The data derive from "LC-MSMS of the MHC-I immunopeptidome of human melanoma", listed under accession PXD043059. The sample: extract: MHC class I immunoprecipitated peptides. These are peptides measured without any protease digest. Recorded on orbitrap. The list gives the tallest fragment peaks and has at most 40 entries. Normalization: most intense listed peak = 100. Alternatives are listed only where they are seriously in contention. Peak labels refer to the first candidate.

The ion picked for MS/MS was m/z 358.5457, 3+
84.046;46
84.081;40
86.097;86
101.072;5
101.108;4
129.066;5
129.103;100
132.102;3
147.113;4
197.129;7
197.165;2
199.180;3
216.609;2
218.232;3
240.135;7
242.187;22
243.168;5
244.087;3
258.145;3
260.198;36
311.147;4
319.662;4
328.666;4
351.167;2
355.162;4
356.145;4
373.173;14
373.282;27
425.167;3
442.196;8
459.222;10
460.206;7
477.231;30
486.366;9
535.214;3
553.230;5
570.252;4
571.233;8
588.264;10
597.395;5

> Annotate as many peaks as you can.
132.102: y(1) | 260.198: y(2) | 373.282: y(3) | 486.366: y(4) | 258.145: b(2) | 373.173: b(3) | 460.206: b(4) | 588.264: b(5) | 242.187: y(2)-H2O | 243.168: y(2)-NH3 | 597.395: y(5)-NH3 | 240.135: b(2)-H2O | 355.162: b(3)-H2O | 356.145: b(3)-NH3 | 442.196: b(4)-H2O | 570.252: b(5)-H2O | 571.233: b(5)-NH3 | 101.108: a(1) | 84.046: immonium E-H2O | 84.081: immonium K-NH3 | 86.097: immonium L/I | 101.072: immonium Q

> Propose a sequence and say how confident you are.
  KEDSQILKI (confidence 99%)

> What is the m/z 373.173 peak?
Ion b(3) is the peak at m/z 373.173: the first 3 residues (KED), charge 1+.

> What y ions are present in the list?
y1, y2, y3 and y4.

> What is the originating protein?
Structural maintenance of chromosomes flexible hinge domain-containing protein 1 (SMCHD1, A6NHR9), residues 912 to 920.